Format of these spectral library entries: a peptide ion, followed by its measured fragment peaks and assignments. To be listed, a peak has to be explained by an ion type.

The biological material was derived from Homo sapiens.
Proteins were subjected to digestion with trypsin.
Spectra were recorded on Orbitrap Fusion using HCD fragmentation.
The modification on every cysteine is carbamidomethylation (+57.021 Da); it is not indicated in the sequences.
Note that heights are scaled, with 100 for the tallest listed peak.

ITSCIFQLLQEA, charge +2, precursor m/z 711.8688
(120.08;51) (imm. F)
(187.14;14) (a2)
(201.09;100) (y2-H2O)
(215.14;17) (b2)
(329.15;68) (y3-H2O)
(330.13;15) (y3-NH3)
(347.16;19) (y3)
(355.23;20) (int. QLL)
(361.15;16) (int. SCI)
(371.19;29) (int. LQE)
(389.22;33) (int. IFQ)
(444.19;17) (b4-H2O)
(462.20;23) (b4)
(575.29;22) (b5)
(722.35;15) (b6)
(833.39;18) (b7-NH3)
(850.41;42) (b7)
(963.50;21) (b8)
Confidence in the match: confident